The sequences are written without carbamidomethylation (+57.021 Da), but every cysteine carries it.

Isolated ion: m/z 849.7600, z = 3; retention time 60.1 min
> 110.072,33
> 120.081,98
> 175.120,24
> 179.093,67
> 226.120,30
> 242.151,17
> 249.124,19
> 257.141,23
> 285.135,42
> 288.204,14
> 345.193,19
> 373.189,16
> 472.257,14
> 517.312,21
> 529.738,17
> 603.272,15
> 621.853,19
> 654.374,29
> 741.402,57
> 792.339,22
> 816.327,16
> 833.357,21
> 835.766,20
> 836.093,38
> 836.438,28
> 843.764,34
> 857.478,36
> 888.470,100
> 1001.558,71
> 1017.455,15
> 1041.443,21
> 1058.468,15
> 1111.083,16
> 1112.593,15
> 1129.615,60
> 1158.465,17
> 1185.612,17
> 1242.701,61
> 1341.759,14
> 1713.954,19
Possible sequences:
#1 (ac)-HFTDGSFPAGFVLQLFSHTQLR [fairly confident]
Modified residues: acetylation on the N-terminus; Precursor mass error: -4.9 ppm; Backbone bonds with an ion: 12 of 21; Protein: Spindlin interactor and repressor of chromatin-binding protein (SPINDOC, Q9BUA3); Observed mass: 2546.258 Da; Order not fixed by the main ion series: H1-F2, T3-F7, P8-F11, T19-Q20
What each peak is: 110.072 (H immonium) | 120.081 (F immonium) | 175.120 (y1) | 226.120 (internal PAG) | 242.151 (internal LQ) | 249.124 (internal FT) | 288.204 (y2) | 373.189 (internal FPAG) | 472.257 (internal PAGFV) | 517.312 (y4) | 621.853 (y10++) | 654.374 (y5) | 741.402 (y6) | 816.327 (b7-H2O) | 843.764 (precursor-H2O+++) | 857.478 (y15++) | 888.470 (y7) | 1001.558 (y8) | 1041.443 (b10-H2O) | 1111.083 (y20++) | 1112.593 (y9-NH3) | 1129.615 (y9) | 1242.701 (y10) | 1341.759 (y11) | 1713.954 (y15)

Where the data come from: The biological source of the sample is Homo sapiens. Peptides were generated by digestion with trypsin. Frag. method: HCD.